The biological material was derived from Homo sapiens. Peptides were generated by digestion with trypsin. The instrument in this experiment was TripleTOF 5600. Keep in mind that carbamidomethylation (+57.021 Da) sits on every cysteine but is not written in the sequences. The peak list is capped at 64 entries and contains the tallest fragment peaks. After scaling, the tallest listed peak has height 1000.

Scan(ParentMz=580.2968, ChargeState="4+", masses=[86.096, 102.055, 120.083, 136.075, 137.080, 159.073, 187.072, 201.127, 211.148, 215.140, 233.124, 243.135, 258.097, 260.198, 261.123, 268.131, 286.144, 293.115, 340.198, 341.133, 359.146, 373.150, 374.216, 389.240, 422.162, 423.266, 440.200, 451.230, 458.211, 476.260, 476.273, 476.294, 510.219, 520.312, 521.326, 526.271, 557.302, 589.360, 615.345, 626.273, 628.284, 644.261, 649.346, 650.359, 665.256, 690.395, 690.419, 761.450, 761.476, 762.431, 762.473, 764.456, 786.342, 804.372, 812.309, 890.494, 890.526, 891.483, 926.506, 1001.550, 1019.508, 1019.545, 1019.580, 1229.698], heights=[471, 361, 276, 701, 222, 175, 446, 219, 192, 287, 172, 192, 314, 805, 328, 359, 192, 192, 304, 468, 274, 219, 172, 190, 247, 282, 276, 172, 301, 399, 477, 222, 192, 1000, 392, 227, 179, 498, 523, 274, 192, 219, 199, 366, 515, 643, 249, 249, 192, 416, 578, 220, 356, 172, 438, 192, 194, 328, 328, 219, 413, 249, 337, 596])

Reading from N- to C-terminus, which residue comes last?
K = lysine.

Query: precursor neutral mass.
2317.158 Da, from (m/z − 1.00728) × 4.

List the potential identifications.
GEVPCTVTSASPLEEATLSELK - 99%

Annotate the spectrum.
- 86.096: Imm-L/I
- 102.055: Imm-E
- 159.073: a2
- 187.072: b2
- 260.198: y2
- 268.131: b3-H2O
- 286.144: b3
- 389.240: y3
- 458.211: internal VPCT
- 476.273: y4
- 589.360: y5
- 615.345: y11++
- 626.273: b6-H2O
- 644.261: b6
- 690.395: y6
- 761.450: y7
- 890.494: y8
- 1019.508: y9

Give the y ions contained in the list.
y2, y3, y4, y5, y6, y7, y8, y9 and y11.

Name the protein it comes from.
ATP synthase peripheral stalk subunit OSCP, mitochondrial (ATP5PO, P48047), residues 137 to 158.

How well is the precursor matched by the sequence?
The m/z should be 580.2913 in theory, so the error is +9.6 ppm.

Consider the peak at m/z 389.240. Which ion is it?
The signal at m/z 389.240 corresponds to y3, namely the last 3 residues (ELK), charge 1+.